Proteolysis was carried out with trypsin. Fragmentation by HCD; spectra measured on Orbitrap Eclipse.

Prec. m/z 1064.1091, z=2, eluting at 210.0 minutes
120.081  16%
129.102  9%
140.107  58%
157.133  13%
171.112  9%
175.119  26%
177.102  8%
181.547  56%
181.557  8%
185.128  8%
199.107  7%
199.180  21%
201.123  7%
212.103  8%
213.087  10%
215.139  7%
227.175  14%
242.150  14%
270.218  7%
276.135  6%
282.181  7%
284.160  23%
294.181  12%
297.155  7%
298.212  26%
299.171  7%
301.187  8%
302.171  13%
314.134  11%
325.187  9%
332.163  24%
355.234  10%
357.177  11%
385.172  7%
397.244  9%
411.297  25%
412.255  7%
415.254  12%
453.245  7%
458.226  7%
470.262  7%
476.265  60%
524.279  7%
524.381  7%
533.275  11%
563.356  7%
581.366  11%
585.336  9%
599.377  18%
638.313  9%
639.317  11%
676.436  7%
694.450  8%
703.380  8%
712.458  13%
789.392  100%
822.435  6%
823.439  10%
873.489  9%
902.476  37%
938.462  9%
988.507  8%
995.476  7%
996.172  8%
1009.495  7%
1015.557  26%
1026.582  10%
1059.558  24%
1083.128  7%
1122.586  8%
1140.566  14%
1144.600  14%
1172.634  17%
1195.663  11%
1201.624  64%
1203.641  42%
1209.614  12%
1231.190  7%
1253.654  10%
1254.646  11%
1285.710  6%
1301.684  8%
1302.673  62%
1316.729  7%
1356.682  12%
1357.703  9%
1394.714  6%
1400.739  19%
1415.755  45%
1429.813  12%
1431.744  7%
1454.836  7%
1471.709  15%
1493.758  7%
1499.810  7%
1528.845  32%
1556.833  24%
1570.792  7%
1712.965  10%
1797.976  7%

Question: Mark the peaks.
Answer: 175.119 [y1]; 284.160 [b3-18]; 302.171 [b3]; 314.134 [internal PTD]; 397.244 [b4-18]; 411.297 [internal LLK[Propionyl]]; 415.254 [b4]; 476.265 [y4]; 524.381 [internal LLK[Propionyl]L]; 581.366 [b5-18]; 599.377 [b5]; 694.450 [b6-18]; 712.458 [b6]; 789.392 [y7]; 902.476 [y8]; 1015.557 [y9]; 1144.600 [y10]; 1201.624 [y11]; 1302.673 [y12]; 1415.755 [y13]; 1528.845 [y14]; 1712.965 [y15]

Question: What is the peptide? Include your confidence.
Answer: STLLK[Propionyl]LLTGELLPTDGMIR
Probability correct: 90%

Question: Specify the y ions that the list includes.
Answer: y1, y4, y7, y8, y9, y10, y11, y12, y13, y14 and y15.

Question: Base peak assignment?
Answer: m/z 789.392, ion y7, the last 7 residues (PTDGMIR), charge 1+.

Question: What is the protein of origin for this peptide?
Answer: ATP-binding cassette sub-family F member 2 (ABCF2, Q9UG63, Homo sapiens), residues 437 to 455.